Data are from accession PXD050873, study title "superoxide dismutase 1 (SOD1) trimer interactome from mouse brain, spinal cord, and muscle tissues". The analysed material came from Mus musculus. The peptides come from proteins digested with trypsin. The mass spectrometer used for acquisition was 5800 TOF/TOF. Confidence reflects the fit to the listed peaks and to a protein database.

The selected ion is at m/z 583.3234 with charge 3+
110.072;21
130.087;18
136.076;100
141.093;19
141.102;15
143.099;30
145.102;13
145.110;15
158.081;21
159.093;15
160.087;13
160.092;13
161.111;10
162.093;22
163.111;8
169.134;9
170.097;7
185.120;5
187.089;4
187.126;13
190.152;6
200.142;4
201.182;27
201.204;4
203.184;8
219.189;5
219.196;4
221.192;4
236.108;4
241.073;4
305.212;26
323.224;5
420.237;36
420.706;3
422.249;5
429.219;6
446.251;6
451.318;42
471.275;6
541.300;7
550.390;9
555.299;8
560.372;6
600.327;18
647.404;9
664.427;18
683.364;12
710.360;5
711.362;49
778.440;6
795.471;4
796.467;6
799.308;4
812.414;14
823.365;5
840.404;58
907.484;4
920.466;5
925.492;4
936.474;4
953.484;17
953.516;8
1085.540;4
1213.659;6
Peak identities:
immonium Y	136.076
intact tag	305.212
b1	420.237
y1	451.318
y2	550.390
a2	555.299
y3-NH3	647.404
y3	664.427
a3	683.364
b3	711.362
y4-NH3	778.440
y4	795.471
a4	812.414
b4-NH3	823.365
b4	840.404
a5	925.492
b5-NH3	936.474
b5	953.484
Sequence: [iTRAQ8plex]-DYQELMNVK[iTRAQ8plex] (firm, 99%)
Precursor mass error: +2.7 ppm | Bonds covered: 7 of 8 | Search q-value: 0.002 | Order not shown by the fragments: Y2-Q3